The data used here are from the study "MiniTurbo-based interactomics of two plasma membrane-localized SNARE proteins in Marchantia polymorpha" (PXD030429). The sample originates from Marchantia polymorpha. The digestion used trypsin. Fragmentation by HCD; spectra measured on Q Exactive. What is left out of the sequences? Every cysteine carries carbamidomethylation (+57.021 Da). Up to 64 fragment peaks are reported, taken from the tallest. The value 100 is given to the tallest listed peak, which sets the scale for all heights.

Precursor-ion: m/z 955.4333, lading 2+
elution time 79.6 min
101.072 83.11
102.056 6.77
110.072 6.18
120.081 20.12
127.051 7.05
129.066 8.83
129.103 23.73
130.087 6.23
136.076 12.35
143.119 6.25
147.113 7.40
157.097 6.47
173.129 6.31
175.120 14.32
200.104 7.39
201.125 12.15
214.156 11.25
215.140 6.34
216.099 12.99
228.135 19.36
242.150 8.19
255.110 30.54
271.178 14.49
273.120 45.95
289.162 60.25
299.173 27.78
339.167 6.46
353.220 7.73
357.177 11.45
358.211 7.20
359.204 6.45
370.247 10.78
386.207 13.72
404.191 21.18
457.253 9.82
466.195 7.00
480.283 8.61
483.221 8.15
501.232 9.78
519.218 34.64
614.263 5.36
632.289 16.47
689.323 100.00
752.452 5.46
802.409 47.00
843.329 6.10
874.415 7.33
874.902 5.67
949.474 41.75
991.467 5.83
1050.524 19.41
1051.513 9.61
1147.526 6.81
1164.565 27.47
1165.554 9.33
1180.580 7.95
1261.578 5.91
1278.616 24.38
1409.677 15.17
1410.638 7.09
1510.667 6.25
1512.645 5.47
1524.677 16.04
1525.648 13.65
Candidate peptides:
- GSQLDMNNTFLGLDDNR [90%]
Molecular formula: C78H124N24O30S | Monoisotopic mass: 1908.8636 Da | Precursor mass error: -6.0 ppm | Bond coverage: 13 of 16 | From protein: Uncharacterized protein (AXG93_3253s1090, A0A176WQE4) | Protein positions: 367-383 | Species: Marchantia polymorpha | Order not shown by the fragments: G1-Q3, G12-L13
Fragment matches: {"immonium Q": 101.072, "immonium F": 120.081, "b2-H2O": 127.051, "y1": 175.120, "internal-QL-CO": 214.156, "internal-SQ": 216.099, "internal-QL": 242.150, "b3-H2O": 255.110, "b3": 273.120, "y2": 289.162, "internal-QLD": 357.177, "a4": 358.211, "b4": 386.207, "y3": 404.191, "b5-H2O": 483.221, "b5": 501.232, "y4": 519.218, "b6-H2O": 614.263, "y6": 689.323, "y7": 802.409, "b8-NH3": 843.329, "y15-H2O^2": 874.415, "y15-NH3^2": 874.902, "y8": 949.474, "y9": 1050.524, "y10": 1164.565, "y11-NH3": 1261.578, "y11": 1278.616, "y13": 1524.677}